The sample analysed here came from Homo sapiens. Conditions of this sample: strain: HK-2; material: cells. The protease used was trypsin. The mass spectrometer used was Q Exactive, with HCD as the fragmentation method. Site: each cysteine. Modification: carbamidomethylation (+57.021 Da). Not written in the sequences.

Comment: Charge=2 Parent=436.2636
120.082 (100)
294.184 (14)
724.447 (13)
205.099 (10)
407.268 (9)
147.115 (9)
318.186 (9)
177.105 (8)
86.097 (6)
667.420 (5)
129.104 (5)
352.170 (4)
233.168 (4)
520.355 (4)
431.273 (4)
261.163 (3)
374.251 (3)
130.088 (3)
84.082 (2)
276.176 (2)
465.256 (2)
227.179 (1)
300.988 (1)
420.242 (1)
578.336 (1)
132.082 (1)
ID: FGFILFK (near certain, 99%)
Modified residues: none; Calculated monoisotopic mass: 870.5004 Da; Mass error: +14.1 ppm; Backbone bonds with an ion: 6 of 6; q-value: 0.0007; Protein: Heterogeneous nuclear ribonucleoprotein A/B (HNRNPAB, Q99729); Stretches of unproven order: none
Assigned peaks:
| m/z | ion |
|---|---|
| 84.082 | immonium K-17 |
| 86.097 | immonium L/I |
| 120.082 | immonium F |
| 129.104 | y1-18 |
| 130.088 | y1-17 |
| 147.115 | y1 |
| 177.105 | a2 |
| 205.099 | b2 |
| 227.179 | int IL |
| 233.168 | int FI-28 |
| 261.163 | int FI |
| 276.176 | y2-18 |
| 294.184 | y2 |
| 318.186 | int GFI |
| 352.170 | b3 |
| 374.251 | int FIL |
| 407.268 | y3 |
| 431.273 | int GFIL |
| 465.256 | b4 |
| 520.355 | y4 |
| 578.336 | b5 |
| 667.420 | y5 |
| 724.447 | y6 |